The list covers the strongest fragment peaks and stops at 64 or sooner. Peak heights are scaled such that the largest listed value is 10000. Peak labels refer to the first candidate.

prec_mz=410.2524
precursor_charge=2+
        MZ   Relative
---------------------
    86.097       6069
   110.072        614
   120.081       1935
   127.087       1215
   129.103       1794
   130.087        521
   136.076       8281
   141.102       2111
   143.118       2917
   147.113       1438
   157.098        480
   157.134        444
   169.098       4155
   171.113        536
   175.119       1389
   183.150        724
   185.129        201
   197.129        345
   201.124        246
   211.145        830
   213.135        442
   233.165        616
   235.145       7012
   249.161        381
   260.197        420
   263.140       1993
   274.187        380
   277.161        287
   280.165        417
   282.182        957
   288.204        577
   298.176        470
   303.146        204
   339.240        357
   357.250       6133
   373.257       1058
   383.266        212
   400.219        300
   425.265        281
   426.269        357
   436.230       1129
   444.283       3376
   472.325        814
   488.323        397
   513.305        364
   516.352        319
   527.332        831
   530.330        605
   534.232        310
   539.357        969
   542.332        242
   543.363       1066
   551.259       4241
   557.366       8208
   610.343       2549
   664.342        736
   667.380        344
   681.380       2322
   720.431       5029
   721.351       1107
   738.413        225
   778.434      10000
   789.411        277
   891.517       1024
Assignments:
* 147.11 = y1
* 260.20 = y2
* 357.25 = y3
* 444.28 = y4
* 557.37 = y5
* 720.43 = y6
* 263.14 = b2
* 129.10 = y1-H2O
* 130.09 = y1-NH3
* 339.24 = y3-H2O
* 426.27 = y4-H2O
* 539.36 = y5-H2O
* 235.15 = a2
* 183.15 = internal PL-CO
* 201.12 = internal LS
* 211.15 = internal PL
* 280.17 = internal LSP-H2O
* 298.18 = internal LSP
* 86.10 = imm. L/I
* 136.08 = imm. Y
Matches:
1. VYLSPLK, probability 0.99
Theoretical neutral mass: 818.4902 Da
Precursor mass error: +0.1 ppm
Matched intensity: 52%
Cleavages seen: 6 of 6
Measured neutral mass: 818.490 Da
Residues whose order the peaks leave open: none

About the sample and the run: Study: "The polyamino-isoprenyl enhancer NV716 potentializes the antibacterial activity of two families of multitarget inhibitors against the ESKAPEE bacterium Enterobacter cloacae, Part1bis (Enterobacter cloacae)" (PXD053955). Organism(s): Enterobacter cloacae. Conditions of this sample: strain: ATCC 23355; material: cell lysate; extract: streptavidin enrichment of click-labelled proteins. Digestion protease: trypsin. MS/MS acquired on Q Exactive Plus. Note that fragments of known charge are reported as if singly charged.